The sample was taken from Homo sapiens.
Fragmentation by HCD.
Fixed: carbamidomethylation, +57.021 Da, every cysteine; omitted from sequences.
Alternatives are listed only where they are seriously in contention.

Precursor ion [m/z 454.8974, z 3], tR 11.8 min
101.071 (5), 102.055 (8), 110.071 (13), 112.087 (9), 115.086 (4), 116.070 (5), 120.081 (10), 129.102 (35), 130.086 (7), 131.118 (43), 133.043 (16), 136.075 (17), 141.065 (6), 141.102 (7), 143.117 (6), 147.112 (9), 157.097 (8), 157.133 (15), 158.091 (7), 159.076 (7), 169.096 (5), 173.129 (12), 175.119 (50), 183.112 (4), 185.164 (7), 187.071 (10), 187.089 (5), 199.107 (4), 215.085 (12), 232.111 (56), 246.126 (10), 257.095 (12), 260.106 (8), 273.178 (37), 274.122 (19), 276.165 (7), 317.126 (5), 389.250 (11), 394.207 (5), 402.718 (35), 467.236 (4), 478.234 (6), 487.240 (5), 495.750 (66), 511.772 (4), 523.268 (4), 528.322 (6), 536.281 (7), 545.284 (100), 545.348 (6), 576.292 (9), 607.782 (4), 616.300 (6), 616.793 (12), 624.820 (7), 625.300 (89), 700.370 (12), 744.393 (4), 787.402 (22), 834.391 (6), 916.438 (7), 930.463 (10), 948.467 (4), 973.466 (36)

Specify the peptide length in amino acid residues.
Residue count: 12.

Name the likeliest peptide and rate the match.
ICVGESGDRLTR
Certainty: 99%

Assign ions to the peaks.
102.055 → imm E
112.087 → imm R-NH3
129.102 → int. VG-CO
133.043 → imm C(cam)
157.097 → int. VG
158.091 → y1-NH3
159.076 → int. GE-CO
175.119 → y1
187.071 → int. GE
232.111 → int. CV-CO
246.126 → a2
260.106 → int. CV
273.178 → y4^2
274.122 → b2
276.165 → y2
317.126 → int. CVG
389.250 → y3
394.207 → y7-NH3^2
402.718 → y7^2
467.236 → y8^2
487.240 → y9-NH3^2
495.750 → y9^2
528.322 → y4-NH3
536.281 → y10-H2O^2
545.284 → y10^2
545.348 → y4
616.300 → y11-H2O^2
625.300 → y11^2
700.370 → y6-NH3
787.402 → y7-NH3
916.438 → y8-NH3
973.466 → y9-NH3

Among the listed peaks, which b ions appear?
b2.

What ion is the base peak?
m/z 545.284 is assigned as y10^2, that is, the last 10 residues (VGESGDRLTR), charge 2+.

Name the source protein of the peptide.
Large ribosomal subunit protein uL5 (RPL11, P62913), residues 24 to 35.